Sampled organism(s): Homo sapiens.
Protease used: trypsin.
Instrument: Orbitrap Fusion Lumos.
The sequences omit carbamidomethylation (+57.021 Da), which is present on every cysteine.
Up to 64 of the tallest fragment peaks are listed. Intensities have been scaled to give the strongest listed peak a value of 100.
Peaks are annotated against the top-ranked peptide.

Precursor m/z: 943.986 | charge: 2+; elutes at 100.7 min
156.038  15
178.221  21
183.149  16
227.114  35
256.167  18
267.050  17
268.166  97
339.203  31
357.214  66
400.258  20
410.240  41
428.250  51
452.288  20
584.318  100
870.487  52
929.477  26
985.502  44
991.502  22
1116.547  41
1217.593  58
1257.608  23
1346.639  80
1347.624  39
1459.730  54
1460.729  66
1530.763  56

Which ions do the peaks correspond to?
584.318 [y5+], 268.166 [b3-H2O+], 1346.639 [y12+], 357.214 [b4+], 1460.729 [y13+ 13C], 1217.593 [y11+], 1530.763 [y14+], 1459.730 [y13+], 870.487 [y8+], 428.250 [b5+], 985.502 [y9+], 1116.547 [y10+], 410.240 [b5-H2O+], 227.114 [y2+], 339.203 [b4-H2O+], 400.258 [a5+], 256.167 [int LAA]

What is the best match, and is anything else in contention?
ATLAALETMDTGKPFLHA
Reliability: 99%

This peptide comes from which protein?
Retinaldehyde dehydrogenase 3 (ALDH1A3, P47895), residues 112 to 129.

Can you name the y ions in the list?
y2, y5, y8, y9, y10, y11, y12, y13 and y14.